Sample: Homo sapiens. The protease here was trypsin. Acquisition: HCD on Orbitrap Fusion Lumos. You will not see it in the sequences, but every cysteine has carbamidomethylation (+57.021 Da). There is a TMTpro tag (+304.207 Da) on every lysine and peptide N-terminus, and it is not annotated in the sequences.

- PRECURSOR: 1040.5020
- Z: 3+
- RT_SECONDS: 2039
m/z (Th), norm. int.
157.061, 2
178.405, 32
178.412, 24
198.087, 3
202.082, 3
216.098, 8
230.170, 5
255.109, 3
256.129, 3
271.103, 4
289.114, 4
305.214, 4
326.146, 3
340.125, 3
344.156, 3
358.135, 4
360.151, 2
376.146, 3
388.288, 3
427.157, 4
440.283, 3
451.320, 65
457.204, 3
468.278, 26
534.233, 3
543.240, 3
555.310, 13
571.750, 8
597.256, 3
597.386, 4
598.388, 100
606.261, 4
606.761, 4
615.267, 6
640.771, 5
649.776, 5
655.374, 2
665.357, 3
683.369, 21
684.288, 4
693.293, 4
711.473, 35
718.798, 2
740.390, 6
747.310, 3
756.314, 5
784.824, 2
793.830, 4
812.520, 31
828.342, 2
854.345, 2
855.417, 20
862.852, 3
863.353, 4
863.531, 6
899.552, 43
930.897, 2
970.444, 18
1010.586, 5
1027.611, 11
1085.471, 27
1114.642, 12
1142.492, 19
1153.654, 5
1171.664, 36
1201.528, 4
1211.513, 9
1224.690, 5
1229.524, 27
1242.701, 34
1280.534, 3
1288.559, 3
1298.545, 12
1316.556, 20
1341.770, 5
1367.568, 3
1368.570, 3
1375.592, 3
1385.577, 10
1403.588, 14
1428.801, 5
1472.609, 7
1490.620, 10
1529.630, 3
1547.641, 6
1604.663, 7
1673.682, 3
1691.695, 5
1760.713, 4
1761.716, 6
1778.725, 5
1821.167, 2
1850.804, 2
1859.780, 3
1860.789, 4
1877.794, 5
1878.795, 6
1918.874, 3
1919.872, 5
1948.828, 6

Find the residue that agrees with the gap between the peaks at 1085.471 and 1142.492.
A residue mass of 57.021, that of glycine (G), matches the observed gap of 57.021.

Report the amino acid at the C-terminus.
It is lysine (K).

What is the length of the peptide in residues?
Residue count: 26.

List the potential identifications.
* YSQGDDDGSSSSGGSSVAGSQSTLFK, 99%

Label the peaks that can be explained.
598.388	y2
451.320	y1
899.552	y5
1171.664	y8
711.473	y3
1242.701	y9
812.520	y4
1085.471	b7
1229.524	b9
468.278	b1
683.369	b3
1316.556	b10
855.417	b5
1142.492	b8
970.444	b6
1403.588	b11
555.310	b2
1298.545	b10-H2O
1114.642	y7
1027.611	y6
1490.620	b12
1385.577	b11-H2O
1211.513	b9-H2O
216.098	internal-SQ
1604.663	b14
1472.609	b12-H2O
1878.795	b17 iso1
1761.716	b16-H2O iso1
1948.828	b18
1547.641	b13
740.390	b4
1691.695	b15
1153.654	y8-H2O
1778.725	b16
1341.770	y10
1010.586	y6-NH3
1877.794	b17
1224.690	y9-H2O
1428.801	y11
1760.713	b16-H2O
1201.528	a9
305.214	tag ion
1860.789	b17-H2O iso1
289.114	internal-SSGG
198.087	internal-SQ-H2O
1673.682	b15-H2O
344.156	internal-AGSQ
1288.559	a10
1375.592	a11
440.283	a1
1859.780	b17-H2O
1529.630	b13-H2O
665.357	b3-H2O
202.082	internal-SGG
655.374	a3
360.151	internal-GSQS

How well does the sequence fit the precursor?
Expected m/z 1040.5014; deviation +0.6 ppm.

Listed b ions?
b1, b2, b3, b4, b5, b6, b7, b8, b9, b10, b11, b12, b13, b14, b15, b16, b17 and b18.